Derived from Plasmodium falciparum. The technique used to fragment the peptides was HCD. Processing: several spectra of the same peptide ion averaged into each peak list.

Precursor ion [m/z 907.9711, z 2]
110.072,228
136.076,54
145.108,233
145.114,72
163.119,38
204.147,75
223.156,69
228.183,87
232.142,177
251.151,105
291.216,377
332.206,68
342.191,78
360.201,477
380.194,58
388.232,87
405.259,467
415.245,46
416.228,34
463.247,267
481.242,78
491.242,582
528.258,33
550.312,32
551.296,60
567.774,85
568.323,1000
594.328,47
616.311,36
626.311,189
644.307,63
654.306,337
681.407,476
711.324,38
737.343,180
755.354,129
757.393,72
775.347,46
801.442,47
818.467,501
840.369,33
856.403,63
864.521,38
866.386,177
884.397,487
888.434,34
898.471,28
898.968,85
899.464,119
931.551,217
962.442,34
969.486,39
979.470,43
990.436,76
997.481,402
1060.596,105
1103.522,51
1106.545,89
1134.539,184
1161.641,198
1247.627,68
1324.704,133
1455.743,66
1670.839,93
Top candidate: (itraq4)-SQMYTELHIYNK(itraq4)
Estimated probability: 99%
Not ruled out: none
Elemental formula: C76[13C]6H127N19[15N]2O23S
Stretches of unproven order: none
Matched peaks:
| m/z | ion |
|---|---|
| 291.216 | y1 |
| 405.259 | y2 |
| 568.323 | y3 |
| 681.407 | y4 |
| 818.467 | y5 |
| 931.551 | y6 |
| 1060.596 | y7 |
| 1161.641 | y8 |
| 1324.704 | y9 |
| 1455.743 | y10 |
| 232.142 | b1 |
| 360.201 | b2 |
| 491.242 | b3 |
| 654.306 | b4 |
| 755.354 | b5 |
| 884.397 | b6 |
| 997.481 | b7 |
| 1134.539 | b8 |
| 567.774 | b8^2 |
| 1247.627 | b9 |
| 388.232 | y2-NH3 |
| 550.312 | y3-H2O |
| 551.296 | y3-NH3 |
| 801.442 | y5-NH3 |
| 342.191 | b2-H2O |
| 737.343 | b5-H2O |
| 866.386 | b6-H2O |
| 979.470 | b7-H2O |
| 204.147 | a1 |
| 332.206 | a2 |
| 463.247 | a3 |
| 626.311 | a4 |
| 856.403 | a6 |
| 969.486 | a7 |
| 1106.545 | a8 |
| 898.968 | prec-H2O^2 |
| 899.464 | prec-NH3^2 |
| 223.156 | internal LH-CO |
| 251.151 | internal LH |
| 380.194 | internal ELH |
| 481.242 | internal TELH |
| 528.258 | internal HIYN |
| 110.072 | Imm-H |
| 136.076 | Imm-Y |
| 145.108 | cleaved tag |